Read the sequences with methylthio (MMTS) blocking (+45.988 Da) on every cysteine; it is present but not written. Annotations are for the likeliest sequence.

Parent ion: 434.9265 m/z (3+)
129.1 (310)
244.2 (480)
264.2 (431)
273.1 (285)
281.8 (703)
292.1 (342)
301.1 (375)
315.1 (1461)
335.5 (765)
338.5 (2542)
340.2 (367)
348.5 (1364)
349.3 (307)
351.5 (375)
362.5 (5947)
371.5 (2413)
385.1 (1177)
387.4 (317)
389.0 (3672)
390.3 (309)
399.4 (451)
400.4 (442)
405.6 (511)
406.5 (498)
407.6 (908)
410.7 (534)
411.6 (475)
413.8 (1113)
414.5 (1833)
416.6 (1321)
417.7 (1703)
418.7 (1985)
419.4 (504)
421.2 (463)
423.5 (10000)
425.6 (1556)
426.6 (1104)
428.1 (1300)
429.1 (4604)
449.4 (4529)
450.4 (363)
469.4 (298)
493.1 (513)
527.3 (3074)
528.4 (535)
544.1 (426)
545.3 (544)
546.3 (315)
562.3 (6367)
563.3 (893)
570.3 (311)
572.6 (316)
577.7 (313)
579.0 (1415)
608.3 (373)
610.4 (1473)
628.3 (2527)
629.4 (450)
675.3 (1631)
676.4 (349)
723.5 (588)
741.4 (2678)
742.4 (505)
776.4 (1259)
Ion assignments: y4 449.4, y5 +L 562.3, y6 +L 675.3, y6(2+) 338.5, y7 +T 776.4, y7(2+) 389.0, b3 +KGD 301.1, b5 +IL 527.3, b6 +T 628.3, b6(2+) 315.1, b7 +L 741.4, b7(2+) 371.5, b8(2+) +L 428.1, y1-H2O 129.1, y5-NH3 545.3, b6-H2O 610.4, a3 273.1, b11(2+) or y11-H2O(2+) 579.0, p-H2O(3+) 429.1, y4 M+1 450.4, y5 M+1 563.3, b6 M+1 629.4, y6 M+1 676.4, b7 M+1 742.4
Best hit: KGDILTLLNSTK (0.99)
Mods: none | Calculated mass: 1301.7555 Da | Error: +1.7 ppm | Matched intensity: 52% | Cleavages seen: 5 of 11 | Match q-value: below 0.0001 | Source protein: SH3 domain-containing protein (BEMITA_LOCUS3371, A0A9P0CBB6) | Location: 1073-1084 | Observed mass: 1301.758 Da | Residues whose order the peaks leave open: K1-D3, N9-K12

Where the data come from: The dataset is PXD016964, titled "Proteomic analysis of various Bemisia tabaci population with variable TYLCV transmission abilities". Taxonomy: Bemisia tabaci. Experimental condition: material: whole adult insects; medium: cotton seedlings. Digest: trypsin. What were the spectra measured on? LTQ Orbitrap Velos. Fragment tolerance: 0.5 m/z.